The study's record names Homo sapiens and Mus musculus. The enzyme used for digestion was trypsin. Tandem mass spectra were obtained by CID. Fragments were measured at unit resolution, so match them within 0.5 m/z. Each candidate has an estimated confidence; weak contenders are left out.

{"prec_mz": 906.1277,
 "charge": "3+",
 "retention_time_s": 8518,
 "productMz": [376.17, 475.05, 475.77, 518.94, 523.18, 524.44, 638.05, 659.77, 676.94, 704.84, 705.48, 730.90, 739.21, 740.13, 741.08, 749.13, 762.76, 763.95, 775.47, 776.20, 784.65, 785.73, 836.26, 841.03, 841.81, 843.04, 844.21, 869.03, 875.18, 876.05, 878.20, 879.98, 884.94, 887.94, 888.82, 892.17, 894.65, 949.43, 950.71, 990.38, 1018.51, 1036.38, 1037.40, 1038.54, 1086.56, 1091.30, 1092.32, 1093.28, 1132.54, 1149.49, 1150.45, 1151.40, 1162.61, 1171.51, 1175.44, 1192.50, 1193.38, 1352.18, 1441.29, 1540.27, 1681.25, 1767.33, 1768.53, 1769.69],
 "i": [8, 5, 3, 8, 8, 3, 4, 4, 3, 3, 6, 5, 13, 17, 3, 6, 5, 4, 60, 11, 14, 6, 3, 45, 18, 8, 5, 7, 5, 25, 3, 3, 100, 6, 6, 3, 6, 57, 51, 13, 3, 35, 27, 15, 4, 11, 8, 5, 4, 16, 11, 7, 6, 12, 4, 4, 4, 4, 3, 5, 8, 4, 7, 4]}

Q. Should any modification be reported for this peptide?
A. Yes. What should be reported: a TMT 6/10/11-plex tag on the N-terminus, carbamidomethylation on C10 and a TMT 6/10/11-plex tag on K21.

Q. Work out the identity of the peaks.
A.
- y1, 376.17
- y2, 523.18
- y4, 739.21
- y6, 949.43
- y6(2+), 475.05
- y7, 1036.38
- y7(2+), 518.94
- y8, 1149.49
- y12(2+), 762.76
- b8, 1091.30
- b9, 1192.50
- b13(2+), 784.65
- b14(2+), 841.03
- b20(2+), 1171.51
- y7-H2O, 1018.51
- y8-NH3, 1132.54
- b9-NH3, 1175.44
- b13-H2O(2+), 775.47
- b12-H2O(2+) or b12-NH3(2+), 740.13
- y7 13C, 1037.40
- b8 13C, 1092.32
- y8 13C, 1150.45

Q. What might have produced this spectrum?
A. (tmt)-GENQGQTFTC(cam)GSALSPITDFK(tmt) (99%)

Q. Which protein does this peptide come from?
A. A-type potassium channel modulatory protein DPP6 (DPP6, P42658, Homo sapiens), residues 726 to 746; number of other genes with the same peptide: 1.

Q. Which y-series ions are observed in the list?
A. y1, y2, y4, y6, y7, y8 and y12.

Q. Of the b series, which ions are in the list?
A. b8, b9, b13, b14 and b20.